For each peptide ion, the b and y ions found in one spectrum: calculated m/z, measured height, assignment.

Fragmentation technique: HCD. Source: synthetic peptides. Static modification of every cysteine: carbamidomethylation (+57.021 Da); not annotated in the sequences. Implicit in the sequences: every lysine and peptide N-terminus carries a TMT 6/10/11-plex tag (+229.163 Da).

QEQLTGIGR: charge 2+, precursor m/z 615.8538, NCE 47
175.119	829	y1
232.140	210	y2
345.224	70	y3
358.229	589	b1
402.246	210	y4
487.271	719	b2
503.294	200	y5
615.330	999	b3
728.414	260	b4
744.436	170	y7
829.462	160	b5
873.479	160	y8
886.483	210	b6

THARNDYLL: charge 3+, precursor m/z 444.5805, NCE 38
132.102	80	y1
234.642	10	b2^2
331.218	10	b1
348.211	20	b4^2
405.233	30	b5^2
462.746	999	b6^2
468.277	10	b2
544.278	100	b7^2
600.820	10	b8^2

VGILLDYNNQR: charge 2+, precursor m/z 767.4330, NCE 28
175.119	130	y1
329.239	330	b1
386.260	130	b2
417.220	40	y3
499.344	240	b3
612.428	220	b4
694.327	999	y5
725.512	150	b5
809.354	130	y6
840.539	879	b6
922.438	110	y7
1003.603	80	b7
1035.522	190	y8
1148.606	40	y9
1205.627	320	y10
1359.747	70	b10

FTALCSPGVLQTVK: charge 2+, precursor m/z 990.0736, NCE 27
376.276	999	y1
377.239	450	b1
475.344	240	y2
478.286	360	b2
535.842	70	y8^2
549.323	500	b3
576.392	370	y3
662.407	639	b4
704.450	250	y4
801.958	20	y13^2
817.534	310	y5
822.438	519	b5
909.470	639	b6
916.603	40	y6
973.624	60	y7
1063.544	50	b8
1070.677	579	y8
1157.709	270	y9
1162.613	170	b9
1275.697	50	b10
1317.740	180	y10
1403.755	50	b11
1430.824	80	y11
1501.861	30	y12
1504.803	30	b12
1602.909	40	y13
1603.872	100	b13

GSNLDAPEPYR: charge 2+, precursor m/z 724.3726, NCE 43
175.119	559	y1
287.192	140	b1
338.182	40	y2
374.224	130	b2
435.235	769	y3
488.267	370	b3
564.278	30	y4
601.351	140	b4
661.330	120	y5
716.378	999	b5
732.367	809	y6
787.415	280	b6
847.394	30	y7
884.468	30	b7
960.479	20	y8
1013.510	80	b8
1074.521	20	y9
1161.553	20	y10
1273.626	30	b10